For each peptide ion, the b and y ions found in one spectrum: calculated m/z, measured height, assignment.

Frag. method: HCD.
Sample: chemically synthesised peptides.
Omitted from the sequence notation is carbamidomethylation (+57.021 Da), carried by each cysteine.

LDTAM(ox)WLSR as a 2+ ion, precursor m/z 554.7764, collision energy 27
175.119 12 y1
229.118 78 b2
262.151 56 y2
330.166 27 b3
354.679 21 y5²⁺
375.235 31 y3
390.197 11 y6²⁺
401.203 6 b4
440.721 57 y7²⁺
498.234 9 y8²⁺
548.238 9 b5
561.314 73 y4
708.350 87 y5
734.318 7 b6
779.387 61 y6
847.402 4 b7
880.435 100 y7
995.461 61 y8

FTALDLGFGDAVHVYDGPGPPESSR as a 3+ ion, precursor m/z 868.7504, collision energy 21
249.123 19 b2
320.160 14 b3
336.669 2 y6²⁺
413.706 6 y8²⁺
433.245 12 b4
442.217 3 y9²⁺
548.271 21 b5
661.356 18 b6
672.331 3 y6
672.833 2 b13²⁺
699.326 6 y13²⁺
718.377 7 b7
722.367 3 b14²⁺
729.353 1 y7
748.860 2 y14²⁺
784.379 7 y15²⁺
803.899 2 b15²⁺
826.405 4 y8
841.892 7 y16²⁺
861.412 6 b16²⁺
865.445 7 b8
870.403 35 y17²⁺
883.427 15 y9
889.923 2 b17²⁺
943.937 27 y18²⁺
966.960 2 b19²⁺
972.448 100 y19²⁺
998.454 5 y10
1028.990 36 y20²⁺
1086.503 58 y21²⁺
1143.045 22 y22²⁺
1161.517 6 y11
1178.564 35 y23²⁺
1207.599 1 b12
1229.088 3 y24²⁺
1260.585 2 y12
1397.644 2 y13

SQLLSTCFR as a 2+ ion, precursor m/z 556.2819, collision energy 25
175.119 3 y1
216.098 100 b2
322.187 3 y2
329.182 60 b3
442.266 10 b4
448.737 3 y7²⁺
482.218 7 y3
512.766 2 y8²⁺
529.298 3 b5
583.266 17 y4
670.298 85 y5
783.382 82 y6
896.466 100 y7

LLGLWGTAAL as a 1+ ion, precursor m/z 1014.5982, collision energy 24
227.175 1 b2
284.197 7 b3
375.224 2 y4
397.281 14 b4
432.245 5 y5
583.360 52 b5
618.325 61 y6
640.382 23 b6
731.409 8 y7
741.429 29 b7
788.430 22 y8
812.466 77 b8
883.504 100 b9

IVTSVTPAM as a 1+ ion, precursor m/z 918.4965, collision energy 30
213.160 48 b2
221.095 10 y2
314.207 28 b3
318.148 100 y3
401.239 23 b4
419.196 78 y4
601.356 37 b6

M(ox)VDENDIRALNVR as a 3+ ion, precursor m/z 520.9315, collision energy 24
247.111 8 b2
362.138 2 b3
364.730 3 y6²⁺
421.272 56 y7²⁺
478.785 4 y8²⁺
535.807 6 y9²⁺
572.352 1 y5
600.328 11 y10²⁺
657.842 100 y11²⁺
707.376 15 y12²⁺
720.250 6 b6

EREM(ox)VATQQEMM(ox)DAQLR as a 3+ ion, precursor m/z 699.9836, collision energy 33
175.119 56 y1
281.618 5 b4²⁺
288.203 33 y2
331.152 14 b5²⁺
366.671 19 b6²⁺
415.194 7 b3
416.262 32 y3
417.195 27 b7²⁺
440.704 19 y7²⁺
481.224 14 b8²⁺
487.299 84 y4
545.253 22 b9²⁺
562.229 32 b4
602.326 98 y5
609.775 19 b10²⁺
661.297 87 b5
732.334 100 b6
749.361 87 y6
833.382 57 b7
880.402 85 y7
961.441 55 b8
1009.444 59 y8
1089.499 15 b9
1137.503 38 y9
1218.542 13 b10

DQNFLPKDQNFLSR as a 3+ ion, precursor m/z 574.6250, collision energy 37
175.119 14 y1
244.093 46 b2
262.151 14 y2
358.136 15 b3
375.235 13 y3
504.267 27 y8²⁺
505.204 7 b4
522.303 17 y4
552.793 100 y9²⁺
609.336 11 y10²⁺
636.346 16 y5
739.891 3 y12²⁺
764.405 25 y6
843.436 2 b7
879.432 48 y7
1007.527 15 y8
1104.580 51 y9
1217.664 3 y10